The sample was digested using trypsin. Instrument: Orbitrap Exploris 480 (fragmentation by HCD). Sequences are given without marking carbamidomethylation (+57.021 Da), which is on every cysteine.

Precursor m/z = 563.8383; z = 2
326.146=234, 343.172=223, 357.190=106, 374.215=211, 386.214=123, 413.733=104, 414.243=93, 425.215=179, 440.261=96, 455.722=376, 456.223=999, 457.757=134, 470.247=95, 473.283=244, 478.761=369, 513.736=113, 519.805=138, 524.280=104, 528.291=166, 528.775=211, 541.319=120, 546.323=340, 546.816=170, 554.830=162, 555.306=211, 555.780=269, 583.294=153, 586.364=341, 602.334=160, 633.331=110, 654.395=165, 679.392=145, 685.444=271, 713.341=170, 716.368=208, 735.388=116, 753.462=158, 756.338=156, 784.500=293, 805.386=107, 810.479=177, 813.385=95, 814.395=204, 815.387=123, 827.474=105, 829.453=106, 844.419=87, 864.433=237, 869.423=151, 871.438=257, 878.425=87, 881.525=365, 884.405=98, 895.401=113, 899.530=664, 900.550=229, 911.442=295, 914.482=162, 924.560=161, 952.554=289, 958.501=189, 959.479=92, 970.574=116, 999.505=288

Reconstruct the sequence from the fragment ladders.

For the precursor at m/z 563.8383 in charge state 2+, the neutral mass is 1125.662 Da.

y ions read from the C-terminal end; the starting point is water plus a proton (19.018):
y? 374.215: +355.197 = residues left unassigned
y? 473.283: +99.068 = V
y? 586.364: +113.081 = L/I
y? 685.444: +99.080 = V
y? 784.500: +99.056 = V
y? 899.530: +115.030 = D
End of the y ladder to MH+: 227.14 = a gap that could be A + R, or L/I + N, or Q + V

b ions: N-terminus first, starting mass one proton (1.007):
b? 343.172: +342.165 = a gap that could be R + W
b? 541.319: +198.147 = perhaps V + V
b? 654.395: +113.076 = L/I
b? 753.462: +99.067 = V
b? 810.479: +57.017 = G
b? 881.525: +71.046 = A
b? 952.554: +71.029 = A
What remains between the final b ion and the whole peptide (MH+, less water)? 156.10 = R

Result: {227.14}DVVLVGAAR, incomplete where a mass is shown. L = Leu or Ile.

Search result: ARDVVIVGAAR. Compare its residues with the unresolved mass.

227.14: AR, 227.138 by calculation
The whole peptide comes to 1125.662 Da, against 1125.662 measured.

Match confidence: 0.99
Identified fragments:
374.215: y4+
473.283: y5+
586.364: y6+
685.444: y7+
784.500: y8+
899.530: y9+
343.172: b3+
541.319: b5+
654.395: b6+
753.462: b7+
810.479: b8+
881.525: b9+
952.554: b10+
357.190: y4-NH3+
519.805: y10-NH3++
326.146: b3-NH3+
425.215: b4-NH3+
524.280: b5-NH3+
924.560: a10+
554.830: precursor-H2O++